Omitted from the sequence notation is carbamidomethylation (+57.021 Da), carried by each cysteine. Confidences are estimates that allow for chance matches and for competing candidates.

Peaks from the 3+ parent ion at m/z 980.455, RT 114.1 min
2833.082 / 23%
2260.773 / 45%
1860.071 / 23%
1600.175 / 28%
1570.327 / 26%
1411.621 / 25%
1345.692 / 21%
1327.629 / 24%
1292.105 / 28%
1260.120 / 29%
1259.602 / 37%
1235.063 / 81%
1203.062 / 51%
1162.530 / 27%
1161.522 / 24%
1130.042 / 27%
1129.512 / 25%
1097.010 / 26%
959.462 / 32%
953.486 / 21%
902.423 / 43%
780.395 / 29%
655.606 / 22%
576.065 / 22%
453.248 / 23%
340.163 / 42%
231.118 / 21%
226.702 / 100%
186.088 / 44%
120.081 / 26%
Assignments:
| m/z | ion |
|---|---|
| 780.395 | y14^2 |
| 902.423 | y16^2 |
| 1097.010 | y19^2 |
| 1161.522 | y20^2 |
| 1235.063 | y21^2 |
| 186.088 | b2 |
| 231.118 | y4-NH3^2 |
| 1203.062 | y21-CH4SO^2 |
| 340.163 | b4-H2O |
| 453.248 | b5-H2O |
| 120.081 | immonium F |
Peptide: GQTAIFEEM(+15.99)IEDEEGLVDDRAPTTTR
Probability: 0.60

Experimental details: The sample comes from Homo sapiens. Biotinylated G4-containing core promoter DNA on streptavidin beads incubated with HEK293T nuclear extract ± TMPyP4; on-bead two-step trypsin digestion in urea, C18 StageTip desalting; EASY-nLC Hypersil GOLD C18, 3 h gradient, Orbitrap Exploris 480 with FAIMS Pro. Experimental condition: strain: HEK293T; material: nuclear extract; extract: pull-down with biotinylated G4-containing core promoter DNA; treatment: TMPyP4; dose: 20 µM. Cleavage enzyme: trypsin. The peptide ions were fragmented by HCD; the mass spectrometer was Orbitrap Exploris 480.